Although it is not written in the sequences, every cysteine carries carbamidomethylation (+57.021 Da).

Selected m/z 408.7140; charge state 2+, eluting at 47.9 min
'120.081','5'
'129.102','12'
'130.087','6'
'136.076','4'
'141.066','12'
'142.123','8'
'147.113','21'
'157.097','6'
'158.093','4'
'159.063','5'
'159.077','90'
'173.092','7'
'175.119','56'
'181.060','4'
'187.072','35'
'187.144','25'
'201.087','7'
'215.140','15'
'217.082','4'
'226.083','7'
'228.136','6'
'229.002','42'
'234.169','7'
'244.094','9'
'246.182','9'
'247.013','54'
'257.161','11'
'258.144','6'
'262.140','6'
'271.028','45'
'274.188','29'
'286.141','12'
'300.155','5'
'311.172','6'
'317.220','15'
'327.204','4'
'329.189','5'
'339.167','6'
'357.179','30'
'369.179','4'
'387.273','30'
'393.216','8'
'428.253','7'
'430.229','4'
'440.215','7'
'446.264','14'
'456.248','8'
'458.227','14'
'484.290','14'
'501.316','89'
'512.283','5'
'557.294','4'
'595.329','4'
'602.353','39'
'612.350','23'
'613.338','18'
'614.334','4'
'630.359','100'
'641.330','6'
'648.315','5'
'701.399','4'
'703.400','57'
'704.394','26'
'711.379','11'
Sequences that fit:
- DAENLVR, probability 0.99
Mods: none
Molecular formula: C33H57N11O13
Precursor mass error: -0.3 ppm
Backbone bonds with an ion: 6 of 6
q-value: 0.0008
Protein: Calcium-transporting ATPase (mca-3, O76832)
Protein positions: 585-591
Taxon: Caenorhabditis elegans
Fragment annotation:
175.119 y1
274.188 y2
387.273 y3
501.316 y4
630.359 y5
701.399 y6
187.072 b2
158.093 y1-NH3
257.161 y2-NH3
484.290 y4-NH3
612.350 y5-H2O
613.338 y5-NH3
159.077 a2
173.092 AE-CO internal
201.087 AE internal
226.083 EN-H2O internal
228.136 NL internal
244.094 EN internal
327.204 NLV internal
339.167 ENL-H2O internal
357.179 ENL internal
456.248 ENLV internal

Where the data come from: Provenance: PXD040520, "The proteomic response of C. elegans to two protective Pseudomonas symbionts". The sample comes from Caenorhabditis elegans. Conditions of this sample: material: whole body; genotype: wild type; treatment: Pseudomonas lurida MYb11; time: 12 h post L4 (young adult); medium: peptone-free medium plates. Enzyme: trypsin. Measured on Orbitrap Fusion Lumos (HCD).